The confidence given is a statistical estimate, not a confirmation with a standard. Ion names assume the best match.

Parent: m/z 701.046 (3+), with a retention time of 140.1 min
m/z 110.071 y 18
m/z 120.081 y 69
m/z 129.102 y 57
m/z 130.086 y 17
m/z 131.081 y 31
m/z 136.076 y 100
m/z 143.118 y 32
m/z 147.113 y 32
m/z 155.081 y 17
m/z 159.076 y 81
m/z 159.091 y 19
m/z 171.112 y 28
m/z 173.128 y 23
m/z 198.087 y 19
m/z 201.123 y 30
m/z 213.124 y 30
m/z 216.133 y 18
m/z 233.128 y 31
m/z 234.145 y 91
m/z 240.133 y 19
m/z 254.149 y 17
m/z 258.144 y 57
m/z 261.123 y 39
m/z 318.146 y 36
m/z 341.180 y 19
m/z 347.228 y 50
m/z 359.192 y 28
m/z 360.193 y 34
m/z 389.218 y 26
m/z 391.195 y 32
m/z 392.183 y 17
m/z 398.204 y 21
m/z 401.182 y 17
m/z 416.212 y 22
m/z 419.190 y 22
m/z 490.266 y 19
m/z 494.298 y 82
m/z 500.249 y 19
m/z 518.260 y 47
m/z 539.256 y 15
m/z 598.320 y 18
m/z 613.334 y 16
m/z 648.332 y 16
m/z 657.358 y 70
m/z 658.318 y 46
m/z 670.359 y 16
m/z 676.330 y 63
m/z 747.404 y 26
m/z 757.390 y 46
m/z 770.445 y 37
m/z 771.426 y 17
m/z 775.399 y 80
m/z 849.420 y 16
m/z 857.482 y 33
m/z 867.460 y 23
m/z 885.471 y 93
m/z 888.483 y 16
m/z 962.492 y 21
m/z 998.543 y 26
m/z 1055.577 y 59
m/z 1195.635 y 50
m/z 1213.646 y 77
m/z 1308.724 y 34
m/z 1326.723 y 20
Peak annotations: 120.081 = immonium F; 129.102 = y1-H2O; 130.086 = y1-NH3; 131.081 = a2; 136.076 = immonium Y; 143.118 = int(LG-CO); 147.113 = y1; 155.081 = int(GP); 159.076 = b2; 171.112 = int(LG); 173.128 = int(VT-CO); 201.123 = int(VT); 216.133 = y2-H2O; 233.128 = int(PY-CO); 234.145 = y2; 240.133 = b3-H2O; 258.144 = b3; 261.123 = int(PY); 318.146 = int(GPY); 341.180 = b4-H2O; 347.228 = y3; 359.192 = b4; 360.193 = int(PYV); 392.183 = int(S(+27.99)LY); 398.204 = b5-H2O; 416.212 = b5; 419.190 = int(TGPY); 494.298 = y4; 598.320 = y11-H2O(2+); 648.332 = a7; 657.358 = y5; 658.318 = b7-H2O; 676.330 = b7; 747.404 = a8; 757.390 = b8-H2O; 770.445 = y6; 775.399 = b8; 867.460 = y7-H2O; 885.471 = y7; 888.483 = b9; 998.543 = y8; 1055.577 = y9; 1195.635 = y11-H2O; 1213.646 = y11; 1308.724 = y12-H2O; 1326.723 = y12
Suggested sequence: TGVTGPYVLGTGLS(+27.99)LYFLSK, probable
Modifications: formylation on S14 | Formula: C99H153N21O29 | Backbone bonds with an ion: 16 of 19 | Protein: ATP synthase peripheral stalk subunit b, mitochondrial (Atp5pb, Q9CQQ7) | Species: Mus musculus | Residues the ladder does not order: T1-G2, P6-Y7, G10-T11

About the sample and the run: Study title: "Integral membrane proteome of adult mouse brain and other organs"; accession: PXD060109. The sample under study is from Mus musculus. Sample details: genotype: wild type; material: heart; extract: integral membrane fraction (carbonate-extracted); time: adult. Enzyme used for proteolysis: trypsin.